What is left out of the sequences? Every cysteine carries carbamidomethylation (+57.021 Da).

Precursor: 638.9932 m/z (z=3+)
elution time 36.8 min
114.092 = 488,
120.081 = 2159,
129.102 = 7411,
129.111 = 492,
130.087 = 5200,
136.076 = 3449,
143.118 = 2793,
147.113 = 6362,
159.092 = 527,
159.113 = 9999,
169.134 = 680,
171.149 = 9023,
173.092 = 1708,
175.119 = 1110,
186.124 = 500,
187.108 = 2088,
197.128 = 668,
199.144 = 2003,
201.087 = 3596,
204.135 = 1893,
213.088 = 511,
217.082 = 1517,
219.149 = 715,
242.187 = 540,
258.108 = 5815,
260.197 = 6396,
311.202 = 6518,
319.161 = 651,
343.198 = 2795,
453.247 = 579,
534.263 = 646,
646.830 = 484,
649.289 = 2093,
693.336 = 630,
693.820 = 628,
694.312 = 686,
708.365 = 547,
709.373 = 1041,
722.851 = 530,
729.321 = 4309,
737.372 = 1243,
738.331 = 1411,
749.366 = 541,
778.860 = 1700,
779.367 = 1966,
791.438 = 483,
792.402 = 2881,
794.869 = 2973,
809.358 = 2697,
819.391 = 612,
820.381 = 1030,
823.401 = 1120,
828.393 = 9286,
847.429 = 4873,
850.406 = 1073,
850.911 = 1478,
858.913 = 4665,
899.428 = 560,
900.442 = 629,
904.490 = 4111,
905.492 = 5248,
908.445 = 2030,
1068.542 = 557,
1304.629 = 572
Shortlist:
#1 VVANQVVDNYYRPDLK with a sodium ion in place of a proton (+21.982 Da) (unlocalised) (0.90)
Neutral mass: 1913.958 Da
Peak identities:
147.113: y1
260.197: y2
791.438: y6
1068.542: y8
1304.629: y10
823.401: y13^2+
858.913: y14^2+
908.445: y15^2+
199.144: b2
847.429: b8
828.393: b14^2+
129.102: y1-18
130.087: y1-17
850.406: y14-17^2+
819.391: b14-18^2+
171.149: a2
242.187: a3
136.076: immonium Y
850.911: y14-17^2+ isotope

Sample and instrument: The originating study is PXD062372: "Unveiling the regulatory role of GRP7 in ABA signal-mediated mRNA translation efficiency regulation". Sample: Arabidopsis thaliana. The sample: material: seedlings, 3 days old; strain: Col-0; genotype: pACTIN2::FLAG-eL18y transgenic; extract: anti-FLAG immunoprecipitate; method: in-gel digest, nanoLC-MS/MS Q Exactive. The digestion used trypsin. Fragmentation type: HCD.